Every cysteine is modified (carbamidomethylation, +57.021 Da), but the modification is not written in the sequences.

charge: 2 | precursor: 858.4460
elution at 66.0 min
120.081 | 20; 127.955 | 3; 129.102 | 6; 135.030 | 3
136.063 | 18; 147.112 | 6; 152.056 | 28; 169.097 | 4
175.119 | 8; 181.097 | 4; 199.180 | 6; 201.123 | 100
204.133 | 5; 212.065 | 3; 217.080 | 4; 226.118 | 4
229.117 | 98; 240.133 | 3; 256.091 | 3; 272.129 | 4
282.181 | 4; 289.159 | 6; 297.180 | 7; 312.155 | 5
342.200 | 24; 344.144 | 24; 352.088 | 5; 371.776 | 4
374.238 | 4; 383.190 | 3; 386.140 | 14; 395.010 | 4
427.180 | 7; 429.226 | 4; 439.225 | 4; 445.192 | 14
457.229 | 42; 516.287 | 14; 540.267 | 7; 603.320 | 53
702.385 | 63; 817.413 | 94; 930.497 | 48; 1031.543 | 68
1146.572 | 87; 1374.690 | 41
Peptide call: DLIDLDTIDVSNLNR
Est. probability: 99%
Other contenders: n/a
PTMs: none; Chemical formula: C72H122N20O28; Theoretical neutral mass: 1714.8737 Da; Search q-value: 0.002; Taxon: Homo sapiens; Neutral mass: 1714.877 Da; Termini: one end was not made by the enzyme; Order taken from the database: D1-L2, N12-L13
Explained peaks: 175.119 y_1, 201.123 a_2, 217.080 int DT, 229.117 b_2, 289.159 y_2, 342.200 b_3, 344.144 int DLD, 445.192 int DLDT, 457.229 b_4, 516.287 y_4, 603.320 y_5, 702.385 y_6, 817.413 y_7, 930.497 y_8, 1031.543 y_9, 1146.572 y_10, 1374.690 y_12

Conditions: Origin (species): Homo sapiens. The proteins underwent trypsin digestion. Instrument | Q Exactive Plus.